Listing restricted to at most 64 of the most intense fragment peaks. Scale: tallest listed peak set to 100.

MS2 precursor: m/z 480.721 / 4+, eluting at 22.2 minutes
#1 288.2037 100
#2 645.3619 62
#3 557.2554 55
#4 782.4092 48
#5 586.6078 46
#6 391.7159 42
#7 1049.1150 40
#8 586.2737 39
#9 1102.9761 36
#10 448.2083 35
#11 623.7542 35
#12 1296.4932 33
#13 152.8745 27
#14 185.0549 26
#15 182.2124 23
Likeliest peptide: YSHHEDGPSQHEIDLR - good
Formula: C81H118N26O29 | Theoretical neutral mass: 1918.8558 Da | Matched intensity: 61% | Taxon: Ferrimicrobium acidiphilum | Neutral mass: 1918.855 Da | Residues the ladder does not order: H3-Q10, E12-D14, L15-R16
Marked peaks:
y2: 288.2037
y6^2+: 391.7159
y14^3+: 557.2554
y15^3+: 586.2737
y15^3+ 13C: 586.6078
y5: 645.3619
y6: 782.4092

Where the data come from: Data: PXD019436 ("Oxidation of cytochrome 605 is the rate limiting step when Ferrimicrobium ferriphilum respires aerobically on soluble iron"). Sample species: Ferrimicrobium acidiphilum DSM 19497. Sample details: strain: DSM 19497; material: cells. Cleaved with trypsin. Measured on Orbitrap Fusion (HCD).